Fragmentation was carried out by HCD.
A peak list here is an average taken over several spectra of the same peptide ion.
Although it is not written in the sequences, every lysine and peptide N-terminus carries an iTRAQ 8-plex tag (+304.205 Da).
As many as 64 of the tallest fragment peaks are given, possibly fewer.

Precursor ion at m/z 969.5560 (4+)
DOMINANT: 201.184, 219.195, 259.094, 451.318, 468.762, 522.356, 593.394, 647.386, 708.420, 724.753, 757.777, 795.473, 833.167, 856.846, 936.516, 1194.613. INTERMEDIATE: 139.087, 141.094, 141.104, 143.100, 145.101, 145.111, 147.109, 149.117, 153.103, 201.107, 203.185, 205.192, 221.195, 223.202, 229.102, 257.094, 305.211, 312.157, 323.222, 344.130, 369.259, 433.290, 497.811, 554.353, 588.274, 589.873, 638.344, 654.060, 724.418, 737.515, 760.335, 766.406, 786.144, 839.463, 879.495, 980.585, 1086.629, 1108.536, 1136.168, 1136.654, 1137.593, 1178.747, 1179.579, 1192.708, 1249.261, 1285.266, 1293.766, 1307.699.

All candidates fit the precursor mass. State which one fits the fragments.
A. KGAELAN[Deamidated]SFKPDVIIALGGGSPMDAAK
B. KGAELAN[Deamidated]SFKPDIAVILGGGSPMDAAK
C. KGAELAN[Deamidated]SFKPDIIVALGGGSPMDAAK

(A)
Per candidate, the matched b and y ions number 29 for A, 25 for B and 26 for C.

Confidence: high
Peak assignments:
* 451.318 = y1 +K
* 522.356 = y2 +A
* 593.394 = y3 +A
* 708.420 = y4 +D
* 839.463 = y5 +M
* 936.516 = y6 +P
* 468.762 = y6^2
* 1137.593 = y9 +GGS
* 1194.613 = y10 +G
* 1307.699 = y11 +L
* 737.515 = b1 +K
* 369.259 = b1^2
* 433.290 = b3^2 +GA
* 497.811 = b4^2 +E
* 554.353 = b5^2 +L
* 1178.747 = b6 +A
* 589.873 = b6^2
* 1293.766 = b7 +N[Deamidated]
* 647.386 = b7^2
* 980.585 = b10^2 +SFK
* 654.060 = b10^3
* 1086.629 = b12^2 +PD
* 724.753 = b12^3
* 1136.168 = b13^2 +V
* 757.777 = b13^3
* 1192.708 = b14^2 +I
* 795.473 = b14^3
* 833.167 = b15^3 +I
* 856.846 = b16^3 +A
* 201.107 = internal PM-CO
* 229.102 = internal PM
* 312.157 = internal PDV
* 344.130 = internal PMD
* 305.211 = intact tag
* 1136.654 = b13^2 M+1